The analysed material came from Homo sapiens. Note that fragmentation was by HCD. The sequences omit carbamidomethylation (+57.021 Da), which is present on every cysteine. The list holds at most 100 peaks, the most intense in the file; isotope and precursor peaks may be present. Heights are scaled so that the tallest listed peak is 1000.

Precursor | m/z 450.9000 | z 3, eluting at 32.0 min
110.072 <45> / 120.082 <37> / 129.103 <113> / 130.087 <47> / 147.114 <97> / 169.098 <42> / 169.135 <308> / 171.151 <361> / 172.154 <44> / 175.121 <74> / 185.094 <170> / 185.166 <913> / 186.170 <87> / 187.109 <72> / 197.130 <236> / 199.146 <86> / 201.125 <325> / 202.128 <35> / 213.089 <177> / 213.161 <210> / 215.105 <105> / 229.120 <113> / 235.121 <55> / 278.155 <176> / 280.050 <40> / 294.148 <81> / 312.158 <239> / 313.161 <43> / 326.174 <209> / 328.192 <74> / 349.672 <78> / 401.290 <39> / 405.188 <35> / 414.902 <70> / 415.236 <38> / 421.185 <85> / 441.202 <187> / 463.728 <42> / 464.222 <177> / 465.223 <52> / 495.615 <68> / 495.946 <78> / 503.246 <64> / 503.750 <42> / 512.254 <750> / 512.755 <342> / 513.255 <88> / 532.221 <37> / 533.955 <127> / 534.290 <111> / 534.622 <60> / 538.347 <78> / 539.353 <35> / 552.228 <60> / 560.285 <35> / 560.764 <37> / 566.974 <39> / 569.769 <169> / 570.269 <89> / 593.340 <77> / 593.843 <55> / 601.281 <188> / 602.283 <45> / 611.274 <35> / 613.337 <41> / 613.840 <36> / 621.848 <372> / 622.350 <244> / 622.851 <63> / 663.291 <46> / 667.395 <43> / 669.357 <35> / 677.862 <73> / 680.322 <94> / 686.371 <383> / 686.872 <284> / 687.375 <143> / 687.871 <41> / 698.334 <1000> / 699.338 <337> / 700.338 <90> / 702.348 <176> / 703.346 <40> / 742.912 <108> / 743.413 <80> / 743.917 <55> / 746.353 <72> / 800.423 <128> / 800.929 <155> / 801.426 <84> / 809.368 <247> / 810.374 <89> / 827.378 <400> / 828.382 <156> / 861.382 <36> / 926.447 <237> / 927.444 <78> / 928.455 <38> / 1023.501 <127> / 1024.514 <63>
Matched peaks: 147.114 [y(1) +K]; 278.155 [y(2) +M]; 464.222 [y(4) +GE]; 601.281 [y(5) +H]; 698.334 [y(6) +P]; 349.672 [y(6)++]; 827.378 [y(7) +E]; 926.447 [y(8) +V]; 463.728 [y(8)++]; 1023.501 [y(9) +P]; 512.254 [y(9)++]; 569.769 [y(10)++ +D]; 213.161 [b(2) +IV]; 328.192 [b(3) +D]; 129.103 [y(1)-H2O]; 130.087 [y(1)-NH3]; 680.322 [y(6)-H2O]; 809.368 [y(7)-H2O]; 405.188 [y(7)-H2O++]; 503.246 [y(9)-H2O++]; 560.764 [y(10)-H2O++]; 185.166 [a(2)]; 169.135 [int. PV-CO]; 185.094 [int. DP-CO]; 187.109 [int. VD-CO]; 197.130 [int. PV]; 201.125 [int. VE-CO]; 213.089 [int. DP]; 215.105 [int. VD]; 229.120 [int. VE]; 235.121 [int. PH]; 312.158 [int. VDP]; 326.174 [int. PVE]; 421.185 [int. EPHG]; 441.202 [int. DPVE]; 552.228 [int. PHGEM]; 560.285 [int. PVEPH]; 110.072 [immonium H]; 186.170 [a(2) iso1]; 202.128 [int. VE-CO iso1]; 313.161 [int. VDP iso1]; 465.223 [y(4) iso1]; 503.750 [y(9)-H2O++ iso1]; 512.755 [y(9)++ iso1]; 513.255 [y(9)++ iso2]; 570.269 [y(10)++ iso1]; 602.283 [y(5) iso1]; 699.338 [y(6) iso1]; 700.338 [y(6) iso2]; 810.374 [y(7)-H2O iso1]; 828.382 [y(7) iso1]; 927.444 [y(8) iso1]; 928.455 [y(8) iso2]
Peptide call: IVDPVEPHGEMK
Chance of being right: 0.99
Close rivals: n/a
PTMs: none; Molecular formula: C59H95N15O19S; Theoretical neutral mass: 1349.6649 Da; Precursor mass error: +9.8 ppm; Matched intensity: 67%; Observed mass: 1349.678 Da; Residues the ladder does not order: I1-V2, G9-E10